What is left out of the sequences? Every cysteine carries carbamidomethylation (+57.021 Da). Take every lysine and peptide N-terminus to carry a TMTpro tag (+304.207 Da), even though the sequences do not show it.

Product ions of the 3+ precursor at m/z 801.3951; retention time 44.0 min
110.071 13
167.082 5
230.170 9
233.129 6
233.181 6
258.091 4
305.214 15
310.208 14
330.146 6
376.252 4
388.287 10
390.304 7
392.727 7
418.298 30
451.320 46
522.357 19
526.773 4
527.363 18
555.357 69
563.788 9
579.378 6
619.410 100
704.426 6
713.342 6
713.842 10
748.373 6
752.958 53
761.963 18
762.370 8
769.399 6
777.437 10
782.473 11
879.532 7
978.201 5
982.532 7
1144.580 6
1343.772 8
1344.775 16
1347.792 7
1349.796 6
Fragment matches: 451.320 is y1; 522.357 is y2; 619.410 is y3; 310.208 is y3++; 782.473 is y4; 879.532 is y5; 418.298 is b1; 555.357 is b2; 1144.580 is b8; 563.788 is b8-H2O++; 713.342 is b11-H3PO4++; 390.304 is a1; 527.363 is a2; 258.091 is PC internal; 110.071 is imm(H); 305.214 is whole tag; 713.842 is b11-H3PO4++ 13C
Best match: LHPCTSSGPDS[+79.9663]PYPAK, about even, 50%; else LHPCTS[+79.9663]SGPDSPYPAK, less likely, 20%; else LHPCTSS[+79.9663]GPDSPYPAK, less likely, 15%; else LHPCT[+79.9663]SSGPDSPYPAK, less likely, 10%
The doubt is over which residue is modified.
Protein: Unconventional myosin-XIX (MYO19, Q96H55); Protein positions: 675-690; Species: Homo sapiens

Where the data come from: Species of origin: Homo sapiens. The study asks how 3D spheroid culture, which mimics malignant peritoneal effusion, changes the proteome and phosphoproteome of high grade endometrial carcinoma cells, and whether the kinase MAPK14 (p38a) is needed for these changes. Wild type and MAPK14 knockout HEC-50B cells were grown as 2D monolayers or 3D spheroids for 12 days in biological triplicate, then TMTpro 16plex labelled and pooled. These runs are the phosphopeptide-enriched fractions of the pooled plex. The digestion used trypsin. MS instrument: Orbitrap Exploris 480 | fragmentation: HCD.